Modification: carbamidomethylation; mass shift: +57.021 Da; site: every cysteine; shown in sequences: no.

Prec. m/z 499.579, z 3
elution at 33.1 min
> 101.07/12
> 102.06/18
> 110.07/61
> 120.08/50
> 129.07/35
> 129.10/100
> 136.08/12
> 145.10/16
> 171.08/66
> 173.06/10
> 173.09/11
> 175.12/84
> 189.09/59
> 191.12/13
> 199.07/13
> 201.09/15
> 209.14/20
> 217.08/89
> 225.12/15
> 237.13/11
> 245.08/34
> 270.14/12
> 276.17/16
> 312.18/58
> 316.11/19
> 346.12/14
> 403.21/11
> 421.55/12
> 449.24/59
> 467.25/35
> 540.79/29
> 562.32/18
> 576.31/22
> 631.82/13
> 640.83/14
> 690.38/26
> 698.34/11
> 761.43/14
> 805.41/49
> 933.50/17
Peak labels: 175.12 y(1); 312.18 y(2); 449.24 y(3); 225.12 y(3)++; 562.32 y(4); 690.38 y(5); 805.41 y(6); 403.21 y(6)++; 933.50 y(7); 467.25 y(7)++; 540.79 y(8)++; 576.31 y(9)++; 640.83 y(10)++; 698.34 y(11)++; 217.08 b(2); 346.12 b(3); 631.82 y(10)-H2O++; 199.07 b(2)-H2O; 189.09 a(2); 173.09 int(EA-CO); 201.09 int(EA); 245.08 int(DE); 276.17 int(FK); 316.11 int(DEA); 101.07 Q immonium; 102.06 E immonium; 110.07 H immonium; 120.08 F immonium
Best candidate: TDEAFKDQIHHR
Match confidence: 99%
Calculated monoisotopic mass: 1495.7168 Da
Matched intensity: 73%
Bond coverage: 11 of 11
Species: Homo sapiens
Neutral mass: 1495.715 Da

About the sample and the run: organism=Homo sapiens. Sample conditions: material: liver tissue; method: LC-MS/MS, Q Exactive HF. Note that fragmentation was by HCD.